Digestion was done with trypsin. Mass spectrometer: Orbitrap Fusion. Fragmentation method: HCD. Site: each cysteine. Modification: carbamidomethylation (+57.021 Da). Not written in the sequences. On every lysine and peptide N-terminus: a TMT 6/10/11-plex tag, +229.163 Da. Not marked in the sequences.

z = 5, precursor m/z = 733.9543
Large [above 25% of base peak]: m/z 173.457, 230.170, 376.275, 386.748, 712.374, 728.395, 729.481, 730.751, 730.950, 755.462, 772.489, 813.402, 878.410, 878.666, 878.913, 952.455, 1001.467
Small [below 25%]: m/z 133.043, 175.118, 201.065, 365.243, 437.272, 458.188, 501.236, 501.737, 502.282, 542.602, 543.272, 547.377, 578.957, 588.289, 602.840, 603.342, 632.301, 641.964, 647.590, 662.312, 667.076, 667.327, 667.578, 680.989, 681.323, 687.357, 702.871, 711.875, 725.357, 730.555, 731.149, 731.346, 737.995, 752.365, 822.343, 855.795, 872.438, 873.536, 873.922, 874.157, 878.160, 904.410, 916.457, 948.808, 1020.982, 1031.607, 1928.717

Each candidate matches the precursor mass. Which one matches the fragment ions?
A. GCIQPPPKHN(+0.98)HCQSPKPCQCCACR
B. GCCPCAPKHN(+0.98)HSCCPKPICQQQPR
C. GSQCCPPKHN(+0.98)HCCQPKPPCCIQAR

C, i.e. GSQCCPPKHN(+0.98)HCCQPKPPCCIQAR.

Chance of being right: 95%
Peak labels: 1001.467 [y8+]; 728.395 [y10++]; 730.751 [parent-NH3^5 M+1]; 813.402 [b10++]; 730.950 [parent-NH3^5 M+2]; 952.455 [y13++]; 230.170 [cleaved tag]; 730.555 [parent-NH3^5]; 872.438 [y12++]; 133.043 [immonium C(cam)]; 681.323 [y14+++ M+1]; 502.282 [b3+]; 948.808 [y19+++]; 822.343 [b5+]; 731.149 [parent-NH3^5 M+3]; 588.289 [b11+++]; 662.312 [b4+]; 1020.982 [y14++]; 916.457 [y18+++]; 680.989 [y14+++]; 501.737 [y8++ M+1]; 904.410 [y7+]; 542.602 [b10+++]; 501.236 [y8++]; 175.118 [y1+]; 687.357 [b8++]